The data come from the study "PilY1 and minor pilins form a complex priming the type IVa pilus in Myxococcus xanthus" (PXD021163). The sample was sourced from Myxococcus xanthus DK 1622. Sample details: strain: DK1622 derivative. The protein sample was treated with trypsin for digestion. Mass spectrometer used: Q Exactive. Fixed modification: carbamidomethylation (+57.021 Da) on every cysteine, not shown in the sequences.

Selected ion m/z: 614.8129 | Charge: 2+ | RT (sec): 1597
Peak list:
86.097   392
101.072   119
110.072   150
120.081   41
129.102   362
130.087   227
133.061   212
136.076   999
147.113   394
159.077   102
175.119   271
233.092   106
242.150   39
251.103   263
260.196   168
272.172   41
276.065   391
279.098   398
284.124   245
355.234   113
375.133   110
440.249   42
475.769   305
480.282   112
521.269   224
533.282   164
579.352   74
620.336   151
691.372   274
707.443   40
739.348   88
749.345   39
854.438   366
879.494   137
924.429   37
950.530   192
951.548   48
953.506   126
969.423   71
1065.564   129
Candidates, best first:
- YDAGDKVGYLK (0.99)
Mods: none
Elemental formula: C56H85N13O18
Mass error: -1.9 ppm
Matched intensity: 58%
Protein's organism: Myxococcus xanthus
Fragment matches:
86.097: Imm-L/I
129.102: y1-18
130.087: y1-17
136.076: Imm-Y
147.113: y1
251.103: a2
260.196: y2
279.098: b2
440.249: y8^2
475.769: y9^2
480.282: y4
533.282: y10^2
579.352: y5
707.443: y6
749.345: b7
879.494: y8
950.530: y9
969.423: b9
1065.564: y10
Likely also present: DCVYAVGTTSR, 2+, precursor 614.79. Ions: y1 175.119, b2 276.065, b3 375.133, y5 521.269, y6 620.336, y7 691.372, y8 854.438, y9 953.506